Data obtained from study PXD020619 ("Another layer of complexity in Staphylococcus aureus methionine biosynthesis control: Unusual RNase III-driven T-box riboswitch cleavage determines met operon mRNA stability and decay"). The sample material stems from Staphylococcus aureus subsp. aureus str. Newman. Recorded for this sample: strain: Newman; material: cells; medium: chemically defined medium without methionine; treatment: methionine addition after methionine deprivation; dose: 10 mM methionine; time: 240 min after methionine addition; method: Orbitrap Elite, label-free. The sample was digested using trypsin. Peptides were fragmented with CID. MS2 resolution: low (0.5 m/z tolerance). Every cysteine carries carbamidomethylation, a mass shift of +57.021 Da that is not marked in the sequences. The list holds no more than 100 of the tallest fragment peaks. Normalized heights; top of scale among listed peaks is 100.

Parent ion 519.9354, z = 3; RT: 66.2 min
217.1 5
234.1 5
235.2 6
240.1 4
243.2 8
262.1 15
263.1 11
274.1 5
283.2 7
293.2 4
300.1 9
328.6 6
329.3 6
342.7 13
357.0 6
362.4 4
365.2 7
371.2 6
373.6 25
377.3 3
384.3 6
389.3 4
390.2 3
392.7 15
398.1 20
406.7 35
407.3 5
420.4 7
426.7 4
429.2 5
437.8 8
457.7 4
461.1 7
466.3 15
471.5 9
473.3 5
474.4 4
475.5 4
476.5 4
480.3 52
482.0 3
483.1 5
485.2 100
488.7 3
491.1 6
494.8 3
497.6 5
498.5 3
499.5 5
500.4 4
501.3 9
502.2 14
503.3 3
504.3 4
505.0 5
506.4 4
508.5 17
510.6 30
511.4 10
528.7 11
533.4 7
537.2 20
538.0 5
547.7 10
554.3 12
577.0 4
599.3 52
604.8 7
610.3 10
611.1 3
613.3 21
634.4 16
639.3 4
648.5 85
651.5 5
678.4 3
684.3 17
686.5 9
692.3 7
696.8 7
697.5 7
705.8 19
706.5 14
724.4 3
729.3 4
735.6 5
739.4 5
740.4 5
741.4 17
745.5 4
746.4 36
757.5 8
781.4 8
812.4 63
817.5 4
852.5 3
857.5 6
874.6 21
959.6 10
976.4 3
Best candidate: THFNIAGAFNPNVR
Posterior probability: 99%
Runners-up: n/a
Mods: none | Calculated monoisotopic mass: 1556.7848 Da | Mass error: -0.3 ppm | Explained intensity: 42% | Bonds covered: 7 of 13 | Protein: 5-methyltetrahydrofolate-homocysteine methyltransferase (metH, A0A0H3KAS5)
Identified fragments:
274.1	y2
300.1	y5++
342.7	b6++
406.7	b8++
437.8	y8++
480.3	b9++
485.2	y4
528.7	b10-NH3++ or b10-H2O++
537.2	b10++
599.3	y5
613.3	b5
684.3	b6
741.4	b7
746.4	y6
812.4	b8
817.5	y7
874.6	y8
959.6	b9